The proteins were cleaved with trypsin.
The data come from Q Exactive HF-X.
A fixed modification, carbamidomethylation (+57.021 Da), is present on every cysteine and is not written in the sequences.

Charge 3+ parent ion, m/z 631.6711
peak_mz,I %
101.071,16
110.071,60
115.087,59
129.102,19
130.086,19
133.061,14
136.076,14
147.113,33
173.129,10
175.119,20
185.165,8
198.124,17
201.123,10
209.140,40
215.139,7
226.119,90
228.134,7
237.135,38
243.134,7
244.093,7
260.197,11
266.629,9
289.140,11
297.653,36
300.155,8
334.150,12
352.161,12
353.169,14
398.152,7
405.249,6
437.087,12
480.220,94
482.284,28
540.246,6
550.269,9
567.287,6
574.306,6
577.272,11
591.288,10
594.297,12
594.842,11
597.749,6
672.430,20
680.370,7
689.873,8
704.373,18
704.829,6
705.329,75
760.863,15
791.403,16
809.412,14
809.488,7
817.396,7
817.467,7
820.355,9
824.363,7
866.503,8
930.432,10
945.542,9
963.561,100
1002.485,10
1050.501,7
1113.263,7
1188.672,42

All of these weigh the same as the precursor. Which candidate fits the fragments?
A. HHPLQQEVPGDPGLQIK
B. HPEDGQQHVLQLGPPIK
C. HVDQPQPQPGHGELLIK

Answer C: HVDQPQPQPGHGELLIK. Matched b and y ions by option: 4 for A, 3 for B and 20 for C.

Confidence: 0.99
Fragment annotation:
| m/z | ion |
|---|---|
| 101.071 | Imm-Q |
| 110.071 | Imm-H |
| 129.102 | y1-H2O |
| 130.086 | y1-NH3 |
| 147.113 | y1 |
| 198.124 | int(QP-CO) |
| 209.140 | a2 |
| 215.139 | int(EL-CO) |
| 226.119 | int(QP) |
| 237.135 | b2 |
| 243.134 | int(EL) |
| 244.093 | int(DQ) |
| 260.197 | y2 |
| 289.140 | b5++ |
| 300.155 | int(GEL) |
| 334.150 | b3-H2O |
| 352.161 | b3 |
| 353.169 | b6++ |
| 405.249 | y7++ |
| 480.220 | b4 |
| 482.284 | y9++ |
| 577.272 | b5 |
| 591.288 | int(PGHGEL) |
| 594.842 | y11++ |
| 672.430 | y6 |
| 705.329 | b6 |
| 760.863 | b14++ |
| 809.488 | y7 |
| 817.396 | b15++ |
| 866.503 | y8 |
| 930.432 | b8 |
| 945.542 | y9-H2O |
| 963.561 | y9 |
| 1188.672 | y11 |